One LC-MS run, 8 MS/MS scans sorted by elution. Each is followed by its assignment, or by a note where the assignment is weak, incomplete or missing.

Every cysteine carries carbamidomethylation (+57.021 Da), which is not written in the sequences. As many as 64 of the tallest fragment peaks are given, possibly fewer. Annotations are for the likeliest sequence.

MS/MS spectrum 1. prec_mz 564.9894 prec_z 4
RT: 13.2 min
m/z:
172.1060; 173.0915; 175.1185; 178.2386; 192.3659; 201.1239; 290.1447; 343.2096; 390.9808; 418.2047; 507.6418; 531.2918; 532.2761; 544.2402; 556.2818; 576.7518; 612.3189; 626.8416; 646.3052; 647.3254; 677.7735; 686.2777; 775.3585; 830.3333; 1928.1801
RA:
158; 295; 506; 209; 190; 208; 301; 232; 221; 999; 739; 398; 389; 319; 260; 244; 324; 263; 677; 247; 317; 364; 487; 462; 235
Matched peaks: 175.1185 = y1+ +R; 290.1447 = y2+ +D; 418.2047 = y3+ +Q; 531.2918 = y4+ +L; 646.3052 = y5+ +D; 775.3585 = y6+ +E; 677.7735 = b12++; 544.2402 = y9-NH3++; 830.3333 = b8-H3PO4+
Putative IDs: {"TDRGTDDS[Phospho]PKNSQEDLQDR": "fair", "T[Phospho]DRGTDDSPKNSQEDLQDR": "speculative", "TDRGT[Phospho]DDSPKNSQEDLQDR": "speculative"}
The doubt is over which residue is modified.
Measured neutral mass: 2255.928 Da

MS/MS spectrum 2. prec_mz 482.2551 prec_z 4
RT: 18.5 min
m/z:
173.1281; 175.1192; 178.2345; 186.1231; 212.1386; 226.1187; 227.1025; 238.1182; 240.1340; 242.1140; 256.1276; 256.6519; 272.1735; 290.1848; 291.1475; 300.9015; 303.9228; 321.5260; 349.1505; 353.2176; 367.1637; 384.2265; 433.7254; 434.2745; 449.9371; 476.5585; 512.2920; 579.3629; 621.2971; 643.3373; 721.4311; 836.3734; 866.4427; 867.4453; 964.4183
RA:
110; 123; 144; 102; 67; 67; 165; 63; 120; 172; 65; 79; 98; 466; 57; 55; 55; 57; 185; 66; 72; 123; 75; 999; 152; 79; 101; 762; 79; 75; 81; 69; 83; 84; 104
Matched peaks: 175.1192 = y1+ +R; 272.1735 = y2+ +P; 579.3629 = y5+ +PPL; 290.1848 = y5++; 321.5260 = y9+++; 186.1231 = b2+ +GK; 836.3734 = b7+; 964.4183 = b8+ +Q; 512.2920 = b5-H3PO4+; 256.6519 = b5-H3PO4++; 866.4427 = b8-H3PO4+; 433.7254 = b8-H3PO4++; 867.4453 = b16-H2O++; 226.1187 = internal QP; 227.1025 = internal PE; 238.1182 = internal PGT-H2O; 256.1276 = internal PGT; 384.2265 = internal PGTK
Putative IDs: {"GKTRS[Phospho]PEQPGTKPPLPR": "fair", "GKT[Phospho]RSPEQPGTKPPLPR": "speculative"}
The doubt is over which residue is modified.
Protein: Capping protein inhibiting regulator of actin like (Cracdl, E9Q3M9) | Taxon: Mus musculus | Measured neutral mass: 1924.991 Da

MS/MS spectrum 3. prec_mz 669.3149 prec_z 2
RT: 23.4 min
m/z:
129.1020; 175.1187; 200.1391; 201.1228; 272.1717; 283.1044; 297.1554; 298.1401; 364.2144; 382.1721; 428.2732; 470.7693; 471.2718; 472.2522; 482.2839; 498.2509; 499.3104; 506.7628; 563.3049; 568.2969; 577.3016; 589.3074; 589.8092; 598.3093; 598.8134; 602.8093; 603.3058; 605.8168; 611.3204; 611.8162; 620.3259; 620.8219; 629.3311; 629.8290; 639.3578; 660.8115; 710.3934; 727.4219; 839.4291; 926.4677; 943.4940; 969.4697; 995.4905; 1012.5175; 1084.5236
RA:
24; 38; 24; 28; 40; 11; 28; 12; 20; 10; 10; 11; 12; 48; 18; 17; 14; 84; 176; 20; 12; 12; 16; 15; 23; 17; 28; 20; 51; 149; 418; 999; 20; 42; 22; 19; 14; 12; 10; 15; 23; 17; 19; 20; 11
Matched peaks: 175.1187 = y1+ +R; 272.1717 = y2+ +P; 428.2732 = y3+ +R; 499.3104 = y4+ +A; 727.4219 = y6+ +EV; 364.2144 = y6++; 943.4940 = y8+ +SE; 472.2522 = y8++; 482.2839 = y4-NH3+; 710.3934 = y6-NH3+; 926.4677 = y8-NH3+; 1012.5175 = y9-H3PO4+; 506.7628 = y9-H3PO4++; 563.3049 = y10-H3PO4++; 297.1554 = b3-H3PO4+; 200.1391 = a2+; 620.3259 = parent-H3PO4++
Putative IDs: {"NLS[Phospho]SEEVARPR": "firm"}
Monoisotopic mass: 1336.6136 Da | Protein: SH3-containing GRB2-like protein 3-interacting protein 1 (Sgip1, Q8VD37) | Taxon: Mus musculus | Measured neutral mass: 1336.615 Da

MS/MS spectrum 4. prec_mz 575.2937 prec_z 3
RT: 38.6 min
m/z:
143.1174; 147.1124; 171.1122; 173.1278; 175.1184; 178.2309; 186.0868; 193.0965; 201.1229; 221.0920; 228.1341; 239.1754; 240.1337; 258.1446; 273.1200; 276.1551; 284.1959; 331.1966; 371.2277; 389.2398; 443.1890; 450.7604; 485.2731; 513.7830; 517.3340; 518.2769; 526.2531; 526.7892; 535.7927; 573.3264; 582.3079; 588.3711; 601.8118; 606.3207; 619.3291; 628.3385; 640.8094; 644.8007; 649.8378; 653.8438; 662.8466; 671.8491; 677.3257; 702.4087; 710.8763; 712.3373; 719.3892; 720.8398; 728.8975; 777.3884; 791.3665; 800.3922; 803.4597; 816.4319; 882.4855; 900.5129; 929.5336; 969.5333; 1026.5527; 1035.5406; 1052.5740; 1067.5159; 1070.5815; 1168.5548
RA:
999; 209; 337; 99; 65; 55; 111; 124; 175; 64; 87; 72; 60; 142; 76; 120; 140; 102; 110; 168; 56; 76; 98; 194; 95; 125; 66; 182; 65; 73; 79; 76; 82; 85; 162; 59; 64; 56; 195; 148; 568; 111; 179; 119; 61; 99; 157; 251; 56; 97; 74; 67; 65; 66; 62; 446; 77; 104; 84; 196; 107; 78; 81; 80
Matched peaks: 147.1124 = y1+ +K; 276.1551 = y2+ +E; 389.2398 = y3+ +L; 517.3340 = y4+ +K; 588.3711 = y5+ +A; 702.4087 = y6+ +N; 803.4597 = y7+ +T; 900.5129 = y8+ +P; 450.7604 = y8++; 1067.5159 = y9+ +S[Phospho]; 1168.5548 = y10+ +T; 677.3257 = y12++ +GQ; 720.8398 = y13++ +S; 777.3884 = y14++ +L; 171.1122 = b2+ +GL; 284.1959 = b3+ +L; 371.2277 = b4+ +S; 258.1446 = y2-H2O+; 969.5333 = y9-H3PO4+; 485.2731 = y9-H3PO4++; 1070.5815 = y10-H3PO4+; 535.7927 = y10-H3PO4++; 628.3385 = y12-H3PO4++; 671.8491 = y13-H3PO4++; 619.3291 = b13-H3PO4++; 143.1174 = a2+; 173.1278 = internal LS-CO; 186.0868 = internal GQ; 201.1229 = internal LS; 273.1200 = internal SGQ
Putative IDs: {"GLLSGQTS[Phospho]PTNAKLEK": "firm"}
Monoisotopic mass: 1722.8553 Da | Protein: BLOC-1-related complex subunit 5 (Borcs5, Q9D920) | Taxon: Mus musculus | Measured neutral mass: 1722.859 Da

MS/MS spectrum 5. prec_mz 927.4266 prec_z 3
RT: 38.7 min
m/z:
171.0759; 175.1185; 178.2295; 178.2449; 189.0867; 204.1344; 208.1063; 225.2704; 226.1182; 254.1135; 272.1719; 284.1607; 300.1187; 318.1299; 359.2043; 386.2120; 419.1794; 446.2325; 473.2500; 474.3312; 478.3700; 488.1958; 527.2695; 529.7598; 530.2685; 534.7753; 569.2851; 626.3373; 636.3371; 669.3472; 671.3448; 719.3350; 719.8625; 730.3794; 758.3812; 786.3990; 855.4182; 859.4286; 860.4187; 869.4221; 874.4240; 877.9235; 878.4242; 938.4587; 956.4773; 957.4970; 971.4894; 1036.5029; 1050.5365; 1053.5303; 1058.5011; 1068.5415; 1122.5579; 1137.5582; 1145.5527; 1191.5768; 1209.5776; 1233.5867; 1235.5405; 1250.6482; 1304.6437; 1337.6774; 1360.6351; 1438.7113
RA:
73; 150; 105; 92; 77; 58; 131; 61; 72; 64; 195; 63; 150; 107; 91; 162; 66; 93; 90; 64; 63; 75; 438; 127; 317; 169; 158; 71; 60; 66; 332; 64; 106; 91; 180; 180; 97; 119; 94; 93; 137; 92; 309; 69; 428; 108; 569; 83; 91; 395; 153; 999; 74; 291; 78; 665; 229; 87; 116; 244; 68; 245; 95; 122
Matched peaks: 175.1185 = y1+ +R; 272.1719 = y2+ +P; 359.2043 = y3+ +S; 446.2325 = y4+ +S; 671.3448 = y6+ +PQ; 758.3812 = y7+ +S; 859.4286 = y8+ +T; 956.4773 = y9+ +P; 1053.5303 = y10+ +P; 527.2695 = y10++; 786.3990 = b7+; 1058.5011 = b10+ +SNA; 529.7598 = b10++; 1145.5527 = b11+ +S; 1360.6351 = b13+ +SQ; 938.4587 = y9-H2O+; 1036.5029 = y10-NH3+; 1122.5579 = y11-H3PO4+; 1209.5776 = y12-H3PO4+; 855.4182 = b8-H2O+
Putative IDs: {"KQAEDTISNASSQLSS[Phospho]PPTSPQSSPR": "good", "KQAEDTISNASSQLS[Phospho]SPPTSPQSSPR": "speculative"}
The doubt is over which residue is modified.
Monoisotopic mass: 2779.2662 Da | Protein: Rap guanine nucleotide exchange factor 2 (Rapgef2, Q8CHG7) | Taxon: Mus musculus | Measured neutral mass: 2779.258 Da

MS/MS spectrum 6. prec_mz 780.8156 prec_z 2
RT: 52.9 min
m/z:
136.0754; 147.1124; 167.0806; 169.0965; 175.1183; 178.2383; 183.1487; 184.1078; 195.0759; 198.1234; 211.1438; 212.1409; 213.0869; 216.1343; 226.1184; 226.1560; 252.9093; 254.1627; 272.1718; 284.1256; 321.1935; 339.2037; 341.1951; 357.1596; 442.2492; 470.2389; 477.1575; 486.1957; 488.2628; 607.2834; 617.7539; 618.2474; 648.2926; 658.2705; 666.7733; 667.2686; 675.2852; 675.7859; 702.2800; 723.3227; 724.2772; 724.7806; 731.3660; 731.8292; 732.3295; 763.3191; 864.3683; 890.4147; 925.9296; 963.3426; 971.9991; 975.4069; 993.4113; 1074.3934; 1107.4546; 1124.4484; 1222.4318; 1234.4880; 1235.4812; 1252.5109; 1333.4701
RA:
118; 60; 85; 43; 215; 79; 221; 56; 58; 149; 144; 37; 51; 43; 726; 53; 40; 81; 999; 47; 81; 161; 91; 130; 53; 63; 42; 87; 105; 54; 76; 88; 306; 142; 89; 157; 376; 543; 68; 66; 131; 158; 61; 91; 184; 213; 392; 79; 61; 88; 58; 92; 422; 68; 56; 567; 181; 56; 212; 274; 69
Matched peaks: 175.1183 = y1+ +R; 272.1718 = y2+ +P; 1222.4318 = y9+; 724.2772 = y11++ +PQ; 211.1438 = b2+ +LP; 339.2037 = b3+ +Q; 470.2389 = b4+ +M; 975.4069 = b8+; 254.1627 = y2-H2O+; 341.1951 = y3-H3PO4+; 488.2628 = y4-H3PO4+; 648.2926 = y5-H3PO4+; 763.3191 = y6-H3PO4+; 864.3683 = y7-H3PO4+; 993.4113 = y8-H3PO4+; 1124.4484 = y9-H3PO4+; 1252.5109 = y10-H3PO4+; 1333.4701 = y10-NH3+; 675.2852 = y11-H3PO4++; 321.1935 = b3-H2O+; 183.1487 = a2+; 442.2492 = a4+; 731.8292 = parent-H3PO4++; 198.1234 = internal PQ-CO; 226.1184 = internal PQ; 357.1596 = internal PQM; 702.2800 = internal PQMETD; 675.7859 = y11-H3PO4++ isotope; 724.7806 = y11++ isotope
Putative IDs: {"LPQMETDCFS[Phospho]PR": "firm"}
Monoisotopic mass: 1559.6150 Da | Protein: Isoform 5 of E3 ubiquitin-protein ligase UBR4 (Ubr4, A2AN08-5) | Taxon: Mus musculus | Measured neutral mass: 1559.617 Da

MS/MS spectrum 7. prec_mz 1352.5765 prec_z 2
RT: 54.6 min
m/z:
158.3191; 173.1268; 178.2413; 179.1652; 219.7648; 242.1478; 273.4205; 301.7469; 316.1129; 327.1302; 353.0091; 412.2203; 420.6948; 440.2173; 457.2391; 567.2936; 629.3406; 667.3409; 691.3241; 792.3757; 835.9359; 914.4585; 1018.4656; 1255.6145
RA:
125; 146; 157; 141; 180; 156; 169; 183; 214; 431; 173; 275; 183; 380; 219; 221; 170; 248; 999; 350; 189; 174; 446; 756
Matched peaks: 691.3241 = y7+; 792.3757 = y8+ +T; 327.1302 = b3+ +[Gln->pyro-Glu]-QSQ; 440.2173 = b4+ +I; 667.3409 = b6+ +QV; 412.2203 = a4+; 457.2391 = internal SQIQ
Putative IDs: {"[Gln->pyro-Glu]-QSQIQVFEDGADTTS[Phospho]LETPDSSASK": "speculative", "[Gln->pyro-Glu]-QSQIQVFEDGADT[Phospho]TSLETPDSSASK": "speculative", "[Gln->pyro-Glu]-QSQIQVFEDGADTT[Phospho]SLETPDSSASK": "speculative"}
The doubt is over which residue is modified.
Measured neutral mass: 2703.138 Da

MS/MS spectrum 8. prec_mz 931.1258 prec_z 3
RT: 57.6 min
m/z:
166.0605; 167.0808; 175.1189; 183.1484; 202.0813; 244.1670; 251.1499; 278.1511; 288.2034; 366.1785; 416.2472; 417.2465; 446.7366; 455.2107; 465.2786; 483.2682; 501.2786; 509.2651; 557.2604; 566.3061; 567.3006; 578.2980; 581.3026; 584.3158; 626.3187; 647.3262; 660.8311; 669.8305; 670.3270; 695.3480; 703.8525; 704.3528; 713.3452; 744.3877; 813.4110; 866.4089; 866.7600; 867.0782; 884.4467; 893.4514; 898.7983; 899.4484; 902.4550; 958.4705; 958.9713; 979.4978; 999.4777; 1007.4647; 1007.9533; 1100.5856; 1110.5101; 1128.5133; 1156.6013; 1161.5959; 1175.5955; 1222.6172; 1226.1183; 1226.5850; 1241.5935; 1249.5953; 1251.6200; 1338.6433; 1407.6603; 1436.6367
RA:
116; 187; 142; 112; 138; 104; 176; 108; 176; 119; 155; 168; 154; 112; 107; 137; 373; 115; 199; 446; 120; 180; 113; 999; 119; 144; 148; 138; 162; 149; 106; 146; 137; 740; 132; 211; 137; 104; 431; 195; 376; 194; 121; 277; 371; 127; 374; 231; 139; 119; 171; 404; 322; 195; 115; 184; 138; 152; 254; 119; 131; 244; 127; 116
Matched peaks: 244.1670 = y2+ +PK; 251.1499 = b2+ +IH; 366.1785 = b3+ +D; 446.7366 = b7++; 584.3158 = y5-NH3+; 1100.5856 = y11-NH3+; 1156.6013 = y12-H2O+; 660.8311 = b11-NH3++; 703.8525 = b12-H3PO4++; 704.3528 = b12-H3PO4++ isotope
Putative IDs: {"IHDLREQLMNSS[Phospho]LGSGTASLRSNPK": "speculative", "IHDLREQLMNSSLGSGTAS[Phospho]LRSNPK": "speculative", "IHDLREQLMNSSLGSGTASLRS[Phospho]NPK": "speculative", "IHDLREQLMNSSLGS[Phospho]GTASLRSNPK": "speculative"}
The doubt is over which residue is modified.
Measured neutral mass: 2790.356 Da

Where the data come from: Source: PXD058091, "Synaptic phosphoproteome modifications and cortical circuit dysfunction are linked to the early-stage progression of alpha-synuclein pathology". In terms of species, the sample is from Mus musculus. Conditions of this sample: strain: C57; material: sensorimotor cortex homogenate; treatment: alpha-synuclein preformed fibrils; time: 3 months post-injection; extract: phosphopeptide enrichment (PolyMAC). The digest was prepared with trypsin. Acquired on Orbitrap Fusion Lumos with HCD.